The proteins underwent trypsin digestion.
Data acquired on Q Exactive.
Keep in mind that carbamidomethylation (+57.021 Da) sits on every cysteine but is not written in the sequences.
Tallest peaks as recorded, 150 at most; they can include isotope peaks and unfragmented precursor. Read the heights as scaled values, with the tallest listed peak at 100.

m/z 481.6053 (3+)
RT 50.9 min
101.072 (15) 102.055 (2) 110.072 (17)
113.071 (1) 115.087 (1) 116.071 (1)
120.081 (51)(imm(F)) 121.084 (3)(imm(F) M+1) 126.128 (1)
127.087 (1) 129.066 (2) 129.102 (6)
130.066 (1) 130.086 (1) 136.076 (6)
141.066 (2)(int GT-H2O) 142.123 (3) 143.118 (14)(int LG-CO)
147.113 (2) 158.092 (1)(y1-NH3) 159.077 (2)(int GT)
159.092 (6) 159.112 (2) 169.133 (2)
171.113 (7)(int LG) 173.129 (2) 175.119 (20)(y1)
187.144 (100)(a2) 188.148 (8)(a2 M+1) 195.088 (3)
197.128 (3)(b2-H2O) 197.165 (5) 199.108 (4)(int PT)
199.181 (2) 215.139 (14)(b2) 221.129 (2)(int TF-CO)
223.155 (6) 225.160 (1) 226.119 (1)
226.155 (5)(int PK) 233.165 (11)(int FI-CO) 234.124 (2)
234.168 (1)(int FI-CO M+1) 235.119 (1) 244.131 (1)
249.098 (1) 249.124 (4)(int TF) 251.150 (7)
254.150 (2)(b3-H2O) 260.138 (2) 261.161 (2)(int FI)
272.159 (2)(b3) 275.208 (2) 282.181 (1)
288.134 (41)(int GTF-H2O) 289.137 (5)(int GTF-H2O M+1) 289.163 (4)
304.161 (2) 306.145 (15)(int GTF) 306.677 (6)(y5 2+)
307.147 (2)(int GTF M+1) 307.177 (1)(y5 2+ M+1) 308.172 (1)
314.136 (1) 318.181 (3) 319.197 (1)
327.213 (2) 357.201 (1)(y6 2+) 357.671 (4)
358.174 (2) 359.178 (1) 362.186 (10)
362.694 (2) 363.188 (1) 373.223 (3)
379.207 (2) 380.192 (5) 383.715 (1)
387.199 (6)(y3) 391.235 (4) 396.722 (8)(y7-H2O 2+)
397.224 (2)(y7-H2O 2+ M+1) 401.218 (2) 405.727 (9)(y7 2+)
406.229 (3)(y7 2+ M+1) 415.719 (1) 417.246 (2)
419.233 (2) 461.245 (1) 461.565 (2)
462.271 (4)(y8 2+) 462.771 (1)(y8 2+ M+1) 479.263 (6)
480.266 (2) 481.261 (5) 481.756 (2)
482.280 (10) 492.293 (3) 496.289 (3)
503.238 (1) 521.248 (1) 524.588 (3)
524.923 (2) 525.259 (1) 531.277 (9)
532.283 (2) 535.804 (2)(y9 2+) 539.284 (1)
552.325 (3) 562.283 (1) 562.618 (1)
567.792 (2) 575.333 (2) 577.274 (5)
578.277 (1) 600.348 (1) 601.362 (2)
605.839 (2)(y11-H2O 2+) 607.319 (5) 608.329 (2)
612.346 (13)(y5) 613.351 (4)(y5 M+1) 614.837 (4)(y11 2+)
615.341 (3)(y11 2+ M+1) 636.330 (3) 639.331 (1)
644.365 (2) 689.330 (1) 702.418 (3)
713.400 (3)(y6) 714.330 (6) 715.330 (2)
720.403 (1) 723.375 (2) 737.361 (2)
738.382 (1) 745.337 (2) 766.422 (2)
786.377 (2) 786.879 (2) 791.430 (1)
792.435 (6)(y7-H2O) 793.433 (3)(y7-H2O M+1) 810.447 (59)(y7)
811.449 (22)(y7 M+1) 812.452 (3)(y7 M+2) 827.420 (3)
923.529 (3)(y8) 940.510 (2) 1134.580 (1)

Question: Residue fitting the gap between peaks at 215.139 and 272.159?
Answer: Here the gap is 57.020, a match for glycine (G) with its residue mass of 57.021.

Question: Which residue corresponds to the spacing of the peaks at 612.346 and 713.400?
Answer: Observed 101.054, residue mass 101.048, matched to threonine (T).

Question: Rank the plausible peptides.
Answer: TLGTFIPTPKPDR, confident
Probably mixed in: HIEVQILGDQHGHLIHCLER [z=5] - b2 251.150, y2 304.161, b3 380.192, y3 417.246, b4 479.263, y4 577.274, b5 607.319, b6 720.403, y6 827.420, y7 940.510, y9 1134.580